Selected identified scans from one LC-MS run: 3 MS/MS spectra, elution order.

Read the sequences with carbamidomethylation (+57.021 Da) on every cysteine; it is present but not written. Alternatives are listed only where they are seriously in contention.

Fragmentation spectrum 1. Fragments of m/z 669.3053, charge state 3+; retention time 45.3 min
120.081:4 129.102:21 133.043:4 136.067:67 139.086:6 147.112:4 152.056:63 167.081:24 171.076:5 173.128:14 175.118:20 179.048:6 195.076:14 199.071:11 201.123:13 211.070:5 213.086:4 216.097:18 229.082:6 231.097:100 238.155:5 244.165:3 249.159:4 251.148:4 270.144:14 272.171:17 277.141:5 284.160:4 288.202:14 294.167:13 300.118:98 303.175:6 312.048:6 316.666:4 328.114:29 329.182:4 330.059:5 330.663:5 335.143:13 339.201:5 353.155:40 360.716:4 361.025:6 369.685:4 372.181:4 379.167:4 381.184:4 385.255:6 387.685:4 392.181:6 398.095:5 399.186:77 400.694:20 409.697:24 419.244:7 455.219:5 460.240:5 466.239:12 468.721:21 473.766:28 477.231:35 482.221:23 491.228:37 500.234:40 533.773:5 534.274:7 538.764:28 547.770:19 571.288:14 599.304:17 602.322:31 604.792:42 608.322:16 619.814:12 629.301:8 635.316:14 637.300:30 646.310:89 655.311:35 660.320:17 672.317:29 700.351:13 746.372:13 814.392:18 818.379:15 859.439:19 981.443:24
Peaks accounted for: 173.128 [internal TV-CO] | 199.071 [b2-NH3] | 201.123 [internal TV] | 213.086 [y2-H2O] | 216.097 [b2] | 231.097 [y2] | 251.148 [internal HI] | 300.118 [y3-H3PO4] | 329.182 [internal LNT] | 330.663 [b6²⁺] | 335.143 [b3-H2O] | 353.155 [b3] | 372.181 [b7-H2O²⁺] | 381.184 [b7²⁺] | 398.095 [y3] | 399.186 [y4-H3PO4] | 400.694 [b8-H2O²⁺] | 409.697 [b8²⁺] | 466.239 [b4] | 482.221 [b9-H2O²⁺] | 491.228 [b9²⁺] | 500.234 [y5-H3PO4] | 538.764 [b10-H2O²⁺] | 547.770 [b10²⁺] | 599.304 [y6-H3PO4] | 604.792 [b11²⁺] | 646.310 [b12-H2O²⁺] | 655.311 [b12²⁺] | 660.320 [b6] | 700.351 [y7-H3PO4] | 746.372 [b14-H2O²⁺] | 814.392 [y8-H3PO4] | 818.379 [b8] | 981.443 [b9]
What it could be:
  TNHIGHTGYLNTVTVS[+79.9663]PD (very strong, 99%)
Bonds covered: 12 of 17

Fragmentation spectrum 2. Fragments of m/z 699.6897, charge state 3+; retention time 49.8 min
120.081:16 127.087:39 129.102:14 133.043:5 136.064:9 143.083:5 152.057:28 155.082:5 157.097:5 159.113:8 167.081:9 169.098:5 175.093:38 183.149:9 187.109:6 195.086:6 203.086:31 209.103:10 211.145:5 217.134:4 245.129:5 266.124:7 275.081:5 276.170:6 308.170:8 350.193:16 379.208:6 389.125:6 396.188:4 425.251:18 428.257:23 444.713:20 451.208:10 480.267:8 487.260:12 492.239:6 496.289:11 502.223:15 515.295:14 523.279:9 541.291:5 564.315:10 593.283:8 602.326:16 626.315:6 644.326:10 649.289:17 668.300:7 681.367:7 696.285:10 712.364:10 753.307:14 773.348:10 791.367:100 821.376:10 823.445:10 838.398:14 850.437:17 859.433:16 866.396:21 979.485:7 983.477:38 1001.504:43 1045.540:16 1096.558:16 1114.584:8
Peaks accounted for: 120.081 [imm. F] | 133.043 [imm. C(cam)] | 143.083 [b2] | 266.124 [internal AHG] | 308.170 [internal VAH] | 379.208 [internal AHGI] | 389.125 [internal CNN] | 396.188 [b9²⁺] | 425.251 [y4] | 444.713 [b10²⁺] | 492.239 [y9²⁺] | 496.289 [y5] | 773.348 [b9-H2O] | 791.367 [b9] | 823.445 [y8] | 983.477 [y9] | 1001.504 [b11] | 1096.558 [y10] | 1114.584 [b12]
What it could be:
  AAFKGDSGGPLLCNNVAHGIV (strong, 90%)
Bonds covered: 8 of 20

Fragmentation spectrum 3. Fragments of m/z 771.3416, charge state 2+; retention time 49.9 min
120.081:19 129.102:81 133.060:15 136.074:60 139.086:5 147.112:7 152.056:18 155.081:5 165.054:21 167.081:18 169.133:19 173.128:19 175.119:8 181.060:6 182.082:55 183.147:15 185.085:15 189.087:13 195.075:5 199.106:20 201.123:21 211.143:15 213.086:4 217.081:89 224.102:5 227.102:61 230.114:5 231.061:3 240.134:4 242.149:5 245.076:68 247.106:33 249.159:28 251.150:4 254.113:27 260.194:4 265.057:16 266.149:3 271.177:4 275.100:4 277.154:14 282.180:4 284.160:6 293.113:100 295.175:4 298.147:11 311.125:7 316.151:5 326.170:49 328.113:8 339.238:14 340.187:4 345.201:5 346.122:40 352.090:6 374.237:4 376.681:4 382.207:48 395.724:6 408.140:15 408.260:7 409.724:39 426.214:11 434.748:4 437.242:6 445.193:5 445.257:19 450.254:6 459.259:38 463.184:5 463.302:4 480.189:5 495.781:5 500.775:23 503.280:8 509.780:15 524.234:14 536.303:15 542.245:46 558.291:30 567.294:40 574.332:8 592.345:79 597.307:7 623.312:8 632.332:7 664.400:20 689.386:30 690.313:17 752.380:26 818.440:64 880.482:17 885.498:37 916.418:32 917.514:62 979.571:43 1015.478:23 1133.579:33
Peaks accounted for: 136.074 [imm. Y] | 167.081 [b2-H3PO4] | 173.128 [internal VT-CO] | 182.082 [y1] | 183.147 [internal PL-CO] | 189.087 [internal TD-CO] | 199.106 [internal PE-CO] | 201.123 [internal VT] | 211.143 [internal PL] | 217.081 [internal TD] | 227.102 [internal PE] | 245.076 [internal DE] | 254.113 [b3-H3PO4] | 265.057 [b2] | 293.113 [y2-H2O] | 311.125 [y2] | 316.151 [internal VTD] | 326.170 [internal PEV] | 328.113 [internal TDE-H2O] | 339.238 [internal KPL] | 340.187 [internal LPE] | 345.201 [b7-H3PO4²⁺] | 346.122 [internal TDE] | 352.090 [b3] | 382.207 [b4-H3PO4] | 408.140 [y3-H2O] | 409.724 [b8-H3PO4²⁺] | 437.242 [internal PLPE] | 445.193 [internal EVTD] | 459.259 [b9-H3PO4²⁺] | 480.189 [b4] | 509.780 [b10-H3PO4²⁺] | 536.303 [internal PLPEV] | 542.245 [internal PEVTD] | 567.294 [b11-H3PO4²⁺] | 592.345 [b6-H3PO4] | 689.386 [b7-H3PO4] | 690.313 [b6] | 818.440 [b8-H3PO4] | 916.418 [b8] | 917.514 [b9-H3PO4] | 1015.478 [b9] | 1133.579 [b11-H3PO4]
What it could be:
  S[+79.9663]PSKPLPEVTDEY (very strong, 99%)
Bonds covered: 8 of 12

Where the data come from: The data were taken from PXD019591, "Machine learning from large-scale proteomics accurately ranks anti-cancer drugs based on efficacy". Species sampled: Homo sapiens. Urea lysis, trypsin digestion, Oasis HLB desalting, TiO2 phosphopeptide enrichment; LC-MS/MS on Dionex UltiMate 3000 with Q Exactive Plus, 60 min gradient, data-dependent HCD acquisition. Sample conditions: material: cancer cell line. The protease used was trypsin. Spectra from Q Exactive Plus.